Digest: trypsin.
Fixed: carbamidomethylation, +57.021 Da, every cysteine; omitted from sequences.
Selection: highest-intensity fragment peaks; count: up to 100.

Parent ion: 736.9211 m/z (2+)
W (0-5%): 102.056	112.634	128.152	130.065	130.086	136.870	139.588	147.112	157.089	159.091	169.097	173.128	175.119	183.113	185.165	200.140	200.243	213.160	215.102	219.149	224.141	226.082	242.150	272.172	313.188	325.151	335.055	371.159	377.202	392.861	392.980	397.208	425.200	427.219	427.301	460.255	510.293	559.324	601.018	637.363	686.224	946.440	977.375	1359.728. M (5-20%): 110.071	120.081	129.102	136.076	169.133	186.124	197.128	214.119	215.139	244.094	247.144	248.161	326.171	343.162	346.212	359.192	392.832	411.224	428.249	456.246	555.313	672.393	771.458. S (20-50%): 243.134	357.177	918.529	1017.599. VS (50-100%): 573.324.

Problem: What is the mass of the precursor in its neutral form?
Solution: The expression (m/z − 1.00728) × 2 evaluates to 1471.828 Da.

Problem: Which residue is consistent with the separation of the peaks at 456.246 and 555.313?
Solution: Between the peaks lies a gap of 99.067, matching valine (V), for which the residue mass is 99.068.

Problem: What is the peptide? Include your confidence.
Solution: {"LENVVFVVPVETK": "99%"}

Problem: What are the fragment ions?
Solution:
| m/z | ion |
|---|---|
| 573.32 | y5 |
| 918.53 | y8 |
| 1017.60 | y9 |
| 357.18 | b3 |
| 243.13 | b2 |
| 186.12 | int. NV-28 |
| 120.08 | F immonium |
| 215.14 | a2 |
| 672.39 | y6 |
| 326.17 | int. PVE |
| 428.25 | a4 |
| 197.13 | int. VP |
| 247.14 | int. VF |
| 771.46 | y7 |
| 129.10 | y1-18 |
| 343.16 | int. ENV |
| 169.13 | int. VP-28 |
| 359.19 | y3-18 |
| 456.25 | b4 |
| 214.12 | int. NV |
| 555.31 | b5 |
| 248.16 | y2 |
| 346.21 | int. VVF |
| 244.09 | int. EN |
| 427.22 | int. PVET |
| 147.11 | y1 |
| 325.15 | int. ENV-18 |
| 102.06 | E immonium |
| 313.19 | int. NVV |
| 130.09 | y1-17 |
| 377.20 | y3 |
| 219.15 | int. VF-28 |
| 226.08 | int. EN-18 |
| 460.26 | int. NVVF |

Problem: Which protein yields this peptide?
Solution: Xaa-Pro aminopeptidase (A0A5K4FE76), residues 600 to 612.